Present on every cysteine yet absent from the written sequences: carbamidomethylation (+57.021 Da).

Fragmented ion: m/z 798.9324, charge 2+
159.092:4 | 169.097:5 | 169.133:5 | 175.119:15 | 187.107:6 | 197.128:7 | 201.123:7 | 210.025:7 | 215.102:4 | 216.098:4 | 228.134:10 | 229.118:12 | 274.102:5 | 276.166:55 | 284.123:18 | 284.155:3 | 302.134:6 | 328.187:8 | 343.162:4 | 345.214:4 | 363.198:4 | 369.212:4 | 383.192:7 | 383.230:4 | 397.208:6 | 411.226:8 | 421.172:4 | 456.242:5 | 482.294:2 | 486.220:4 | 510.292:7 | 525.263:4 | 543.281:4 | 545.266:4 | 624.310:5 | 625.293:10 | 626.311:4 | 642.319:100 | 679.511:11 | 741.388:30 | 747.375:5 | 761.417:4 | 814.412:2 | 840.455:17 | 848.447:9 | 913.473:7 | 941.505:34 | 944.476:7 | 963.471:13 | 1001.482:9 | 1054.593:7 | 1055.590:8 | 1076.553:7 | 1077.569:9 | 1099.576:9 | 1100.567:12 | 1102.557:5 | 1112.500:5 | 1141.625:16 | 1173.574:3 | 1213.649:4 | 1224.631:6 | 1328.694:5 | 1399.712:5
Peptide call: LDVQSLTVVPPGDTR
P(correct): 99%
Modifications: none
Mass error: -1.0 ppm
Matched intensity: 61%
Backbone bonds with an ion: 11 of 14
Organism: Ruegeria pomeroyi
Measured neutral mass: 1595.850 Da
Stretches of unproven order: L1-D2, P11-D13
Peak assignments: 169.133 internal-VP-CO | 175.119 y1 | 197.128 internal-VP | 201.123 a2 | 215.102 internal-DV | 216.098 internal-QS | 228.134 internal-VQ | 229.118 b2 | 274.102 internal-GDT | 276.166 y2 | 328.187 b3 | 343.162 internal-DVQ | 456.242 b4 | 525.263 b5-H2O | 543.281 b5 | 545.266 y5 | 624.310 y6-H2O | 625.293 y6-NH3 | 642.319 y6 | 741.388 y7 | 840.455 y8 | 941.505 y9 | 1054.593 y10 | 1055.590 y10 isotope | 1141.625 y11
Apparently also in the isolation window: VSDAFLDSGEIVSTR [z=2] - 187.107 b2 | 302.134 b3 | 363.198 y3 | 761.417 y7 | 848.447 y8 | 963.471 y9 | 1076.553 y10

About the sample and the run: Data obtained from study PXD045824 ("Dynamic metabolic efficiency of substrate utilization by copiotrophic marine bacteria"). The study covers Alteromonas macleodii and Ruegeria pomeroyi DSS-3. Protease used: trypsin. MS instrument: Orbitrap Fusion.